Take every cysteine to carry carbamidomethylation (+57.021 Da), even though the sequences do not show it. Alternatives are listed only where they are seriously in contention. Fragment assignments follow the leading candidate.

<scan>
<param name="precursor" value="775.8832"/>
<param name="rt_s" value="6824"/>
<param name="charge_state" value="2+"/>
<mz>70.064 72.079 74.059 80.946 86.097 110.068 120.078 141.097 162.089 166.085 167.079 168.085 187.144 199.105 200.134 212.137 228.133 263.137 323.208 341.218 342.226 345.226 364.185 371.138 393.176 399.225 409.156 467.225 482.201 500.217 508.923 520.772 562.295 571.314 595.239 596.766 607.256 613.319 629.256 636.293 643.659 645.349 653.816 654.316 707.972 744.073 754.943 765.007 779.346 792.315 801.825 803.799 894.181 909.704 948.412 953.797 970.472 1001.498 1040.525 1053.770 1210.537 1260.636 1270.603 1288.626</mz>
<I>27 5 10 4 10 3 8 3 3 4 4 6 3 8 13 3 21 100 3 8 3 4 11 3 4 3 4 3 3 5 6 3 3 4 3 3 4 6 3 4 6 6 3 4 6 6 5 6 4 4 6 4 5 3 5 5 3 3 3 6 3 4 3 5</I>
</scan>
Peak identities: 166.085 (y1) | 263.137 (y2) | 364.185 (y3) | 1210.537 (y10) | 228.133 (b2) | 341.218 (b3) | 1288.626 (b11) | 323.208 (b3-H2O) | 1270.603 (b11-H2O) | 199.105 (internal TP) | 500.217 (internal PCLE) | 629.256 (internal PCLEE) | 70.064 (Imm-P) | 74.059 (Imm-T) | 86.097 (Imm-L/I) | 120.078 (Imm-F)
First choice: NILPCLEEAFTPF
How sure: 99%
Formula: C72H107N15O21S
Monoisotopic mass: 1549.7487 Da
Cleavages seen: 5 of 12
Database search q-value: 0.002
Residues the ladder does not order: N1-I2, P4-F10

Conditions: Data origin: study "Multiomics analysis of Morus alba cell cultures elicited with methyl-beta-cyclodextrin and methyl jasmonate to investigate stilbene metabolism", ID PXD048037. Source organism: Morus alba. Conditions of this sample: material: suspension culture cells; extract: total protein, phenol extraction, tryptic digest. enzyme=trypsin. The fragmentation method was CID, and the measurements were made on 6550 iFunnel Q-TOF LC/MS.